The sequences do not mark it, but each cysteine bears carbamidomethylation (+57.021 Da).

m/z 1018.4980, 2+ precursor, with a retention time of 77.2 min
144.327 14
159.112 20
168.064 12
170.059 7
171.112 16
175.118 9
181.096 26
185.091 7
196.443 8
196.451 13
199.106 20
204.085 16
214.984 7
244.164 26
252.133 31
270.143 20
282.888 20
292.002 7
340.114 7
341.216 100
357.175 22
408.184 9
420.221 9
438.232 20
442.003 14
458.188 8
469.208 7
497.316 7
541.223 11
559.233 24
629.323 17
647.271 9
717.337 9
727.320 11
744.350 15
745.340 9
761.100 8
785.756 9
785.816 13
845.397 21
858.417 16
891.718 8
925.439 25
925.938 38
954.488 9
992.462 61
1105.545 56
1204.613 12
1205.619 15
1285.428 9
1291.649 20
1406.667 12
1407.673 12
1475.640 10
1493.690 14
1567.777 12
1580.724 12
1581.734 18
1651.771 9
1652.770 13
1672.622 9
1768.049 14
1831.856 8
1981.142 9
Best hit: SVPTASSDSVIFTDSSNPPK
Match confidence: 99%
Competing matches: none
Elemental formula: C87H138N22O34; Calculated monoisotopic mass: 2034.9746 Da; Explained intensity: 69%; Bond coverage: 15 of 19; Precursor neutral mass: 2034.981 Da; Stretches of unproven order: S1-V2, P3-T4, P19-K20
Identified fragments: 341.216 y_3, 992.462 y_9, 1105.545 y_10, 925.938 y_18^2+ isotope, 252.133 internal-PTA-H2O, 244.164 y_2, 181.096 internal-PT-H2O, 925.439 y_18^2+, 559.233 internal-PTASSD, 357.175 internal-PTAS, 845.397 y_8, 199.106 internal-PT, 270.143 internal-PTA, 159.112 a_2, 438.232 b_5-H2O, 1291.649 y_12, 1581.734 b_16, 629.323 y_6, 171.112 internal-PT-CO, 1205.619 y_11 isotope, 744.350 y_7, 1493.690 y_14, 1652.770 y_16 isotope, 1204.613 y_11, 1580.724 y_15, 1407.673 b_14, 1406.667 y_13, 727.320 b_8-H2O, 717.337 a_8, 745.340 b_8, 1651.771 y_16, 1831.856 y_18-H2O

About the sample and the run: This one is from Sparus aurata. The digesting enzyme was trypsin. Data were collected on Q Exactive.